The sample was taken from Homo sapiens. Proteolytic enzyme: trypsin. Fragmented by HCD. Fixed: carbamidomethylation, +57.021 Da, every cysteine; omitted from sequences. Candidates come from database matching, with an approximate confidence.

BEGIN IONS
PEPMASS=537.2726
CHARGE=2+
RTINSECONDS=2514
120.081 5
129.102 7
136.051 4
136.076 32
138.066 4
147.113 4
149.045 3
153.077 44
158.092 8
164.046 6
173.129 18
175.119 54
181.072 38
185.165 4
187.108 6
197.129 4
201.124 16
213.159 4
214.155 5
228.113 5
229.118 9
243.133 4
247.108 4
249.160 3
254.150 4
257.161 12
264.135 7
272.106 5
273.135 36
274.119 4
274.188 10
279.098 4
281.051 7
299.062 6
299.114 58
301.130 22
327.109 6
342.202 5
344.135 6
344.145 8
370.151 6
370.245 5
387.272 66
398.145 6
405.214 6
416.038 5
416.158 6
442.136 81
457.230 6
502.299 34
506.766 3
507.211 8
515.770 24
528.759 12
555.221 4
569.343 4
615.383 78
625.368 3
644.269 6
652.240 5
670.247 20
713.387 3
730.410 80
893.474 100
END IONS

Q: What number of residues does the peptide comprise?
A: It contains 8 residues.

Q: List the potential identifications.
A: (carb)-HYDLDLVR (very strong)

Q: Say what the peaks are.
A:
893.47	y7
730.41	y6
615.38	y5
387.27	y3
175.12	y1
153.08	a1
181.07	b1
502.30	y4
136.08	imm. Y
201.12	DL-28 internal
528.76	prec-17^2+
257.16	y2-17
274.19	y2
229.12	DL internal
507.21	YDLD internal
344.15	b5^2+
158.09	y1-17
457.23	DLDL internal
344.14	b2
370.25	y3-17
342.20	LDL internal
213.16	LV internal
185.17	LV-28 internal
279.10	YD internal
713.39	y6-17

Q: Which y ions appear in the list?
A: y1, y2, y3, y4, y5, y6 and y7.

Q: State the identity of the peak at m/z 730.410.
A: m/z 730.410 = y6; the last 6 residues (DLDLVR), charge 1+.